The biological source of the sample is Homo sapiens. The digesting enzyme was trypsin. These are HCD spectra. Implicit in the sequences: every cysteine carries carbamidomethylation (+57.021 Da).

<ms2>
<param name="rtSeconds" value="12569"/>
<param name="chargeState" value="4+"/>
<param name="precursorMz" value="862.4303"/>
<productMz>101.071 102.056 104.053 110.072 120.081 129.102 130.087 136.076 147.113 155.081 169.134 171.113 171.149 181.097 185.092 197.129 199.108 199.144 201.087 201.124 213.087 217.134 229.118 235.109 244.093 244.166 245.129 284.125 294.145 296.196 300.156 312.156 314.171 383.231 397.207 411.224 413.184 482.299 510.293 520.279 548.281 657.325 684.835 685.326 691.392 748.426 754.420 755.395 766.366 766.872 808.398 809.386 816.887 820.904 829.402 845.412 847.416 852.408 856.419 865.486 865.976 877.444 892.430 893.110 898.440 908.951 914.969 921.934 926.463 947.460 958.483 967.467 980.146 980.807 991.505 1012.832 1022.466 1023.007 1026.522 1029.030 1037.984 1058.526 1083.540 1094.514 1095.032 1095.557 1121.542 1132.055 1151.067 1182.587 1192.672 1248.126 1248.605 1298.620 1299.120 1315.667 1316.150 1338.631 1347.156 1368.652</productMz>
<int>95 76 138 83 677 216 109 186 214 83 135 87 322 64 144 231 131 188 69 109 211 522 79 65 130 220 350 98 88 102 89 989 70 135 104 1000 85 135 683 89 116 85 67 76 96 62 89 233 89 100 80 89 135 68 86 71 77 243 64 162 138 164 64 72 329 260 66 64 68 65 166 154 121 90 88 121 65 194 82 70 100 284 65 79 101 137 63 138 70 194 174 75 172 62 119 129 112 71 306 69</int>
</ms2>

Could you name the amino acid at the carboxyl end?
Lysine [K].

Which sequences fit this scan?
DPVVVPFPTMTFAEVLATYGTDKPDTRFGM[Oxidation]K - 0.99

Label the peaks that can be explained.
102.056 = immonium E, 104.053 = immonium M, 120.081 = immonium F, 129.102 = y1-H2O, 130.087 = y1-NH3, 136.076 = immonium Y, 147.113 = y1, 169.134 = PV-CO internal, 171.113 = PT-CO internal, 171.149 = VV-CO internal, 181.097 = PT-H2O internal, 185.092 = a2, 197.129 = PV internal, 199.108 = PT internal, 199.144 = VV internal, 201.087 = AE internal, 201.124 = EV-CO internal, 213.087 = b2, 217.134 = PF-CO internal, 229.118 = EV internal, 245.129 = PF internal, 294.145 = y2, 296.196 = PVV internal, 300.156 = AEV internal, 312.156 = b3, 383.231 = a4, 411.224 = b4, 482.299 = a5, 510.293 = b5, 548.281 = y9++, 684.835 = y12++, 691.392 = y6-CH4SO, 754.420 = b7, 755.395 = y6, 766.366 = y13++, 766.872 = y13++ 13C, 816.887 = y14++, 852.408 = y15++, 898.440 = y24+++, 908.951 = y16++, 947.460 = y25+++, 958.483 = y17++, 967.467 = y8, 1012.832 = y27+++, 1023.007 = y18++, 1026.522 = y19-CH4SO++, 1058.526 = y19++, 1083.540 = b10, 1095.557 = y9, 1132.055 = y20++, 1182.587 = y21++, 1298.620 = y23++, 1299.120 = y23++ 13C, 1338.631 = y24-NH3++, 1347.156 = y24++, 1368.652 = y12